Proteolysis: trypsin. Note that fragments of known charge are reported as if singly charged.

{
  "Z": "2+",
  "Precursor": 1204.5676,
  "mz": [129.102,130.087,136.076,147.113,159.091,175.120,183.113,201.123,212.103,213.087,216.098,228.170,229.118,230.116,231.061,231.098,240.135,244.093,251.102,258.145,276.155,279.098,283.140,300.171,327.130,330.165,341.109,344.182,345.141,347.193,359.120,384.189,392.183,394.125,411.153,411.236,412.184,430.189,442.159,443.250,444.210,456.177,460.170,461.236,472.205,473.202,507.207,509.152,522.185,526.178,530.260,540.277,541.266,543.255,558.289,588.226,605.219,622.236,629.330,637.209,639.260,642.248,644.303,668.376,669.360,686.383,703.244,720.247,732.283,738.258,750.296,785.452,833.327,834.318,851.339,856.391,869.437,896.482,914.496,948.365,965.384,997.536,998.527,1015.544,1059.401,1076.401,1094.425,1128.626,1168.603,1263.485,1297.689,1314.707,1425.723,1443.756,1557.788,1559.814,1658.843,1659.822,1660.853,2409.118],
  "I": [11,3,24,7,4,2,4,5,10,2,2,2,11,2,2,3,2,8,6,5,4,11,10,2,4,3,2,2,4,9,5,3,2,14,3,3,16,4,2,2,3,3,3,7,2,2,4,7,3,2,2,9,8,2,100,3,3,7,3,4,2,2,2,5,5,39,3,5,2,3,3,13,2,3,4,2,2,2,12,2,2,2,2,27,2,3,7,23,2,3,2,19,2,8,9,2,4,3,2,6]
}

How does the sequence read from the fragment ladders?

With m/z 1204.5676 and charge 2+, the precursor has a neutral mass of 2407.121 Da.

y ladder from the C-terminus, baseline water + proton = 19.018:
y1 147.113: +128.095 = K
y2 276.155: +129.042 = E
y3 347.193: +71.038 = A
y4 461.236: +114.043 = N
y5 558.289: +97.053 = P
y6 686.383: +128.094 = K
y7 785.452: +99.069 = V
y8 914.496: +129.044 = E
y9 1015.544: +101.048 = T
y10 1128.626: +113.082 = L/I
y11 1314.707: +186.081 = W
y12 1443.756: +129.049 = E
y13 1557.788: +114.032 = N
y14 1658.843: +101.055 = T
End of the y ladder to MH+: 749.28 = a gap that this step does not resolve

b ladder from the N-terminus, baseline proton = 1.007:
b2 229.118: +228.111 = a gap consistent with D + L/I, or E + V, or M + P
b3 392.183: +163.065 = Y
b4 507.207: +115.024 = D
b5 622.236: +115.029 = D
b6 750.296: +128.060 = Q
b7 851.339: +101.043 = T
b8 965.384: +114.045 = N
b9 1094.425: +129.041 = E

So far the sequence reads <228.111>YDDQTNEWLTEVKPNAEK, with masses in place of the unread parts. Leu and Ile weigh the same, so both are written L.

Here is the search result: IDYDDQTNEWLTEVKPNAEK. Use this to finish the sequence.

ID weighs 228.111, for the gap of 228.111.
The peptide's calculated mass is 2407.118 Da.

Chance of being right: 99%
Explained peaks: 558.289 y5 | 686.383 y6 | 1015.544 y9 | 136.076 imm Y | 1128.626 y10 | 1314.707 y11 | 412.184 internal PNAE | 394.125 internal DYD | 785.452 y7 | 914.496 y8 | 129.102 y1-H2O | 229.118 b2 | 279.098 internal DY | 283.140 internal PNA | 212.103 internal PN | 347.193 y3 | 1557.788 y13 | 540.277 y5-H2O | 244.093 internal DQ | 1443.756 y12 | 541.266 y5-NH3 | 622.236 b5 | 1094.425 b9 | 509.152 internal DYDD | 147.113 y1 | 461.236 y4 | 251.102 internal DY-CO | 359.120 internal DDQ | 669.360 y6-NH3 | 201.123 a2 | 258.145 y2-H2O | 668.376 y6-H2O | 345.141 internal DQT | 1658.843 y14 | 507.207 b4 | 276.155 y2 | 159.091 imm W | 851.339 b7 | 327.130 internal DQT-H2O | 231.098 internal TE | 130.087 y1-NH3 | 330.165 y3-NH3 | 522.185 internal YDDQ | 834.318 b7-NH3 | 1263.485 b10-NH3 | 750.296 b6 | 460.170 internal DDQT | 411.236 internal KPNA | 444.210 y4-NH3 | 392.183 b3 | 1297.689 y11-NH3 | 300.171 internal WL | 228.170 internal VK | 443.250 internal LTEV | 473.202 internal QTNE | 344.182 internal LTE | 530.260 internal EWLT | 216.098 internal TN | 231.061 internal DD | 543.255 internal NEWL | 948.365 b8-NH3 | 833.327 b7-H2O | 732.283 b6-H2O | 965.384 b8 | 213.087 internal TE-H2O | 896.482 y8-H2O | 997.536 y9-H2O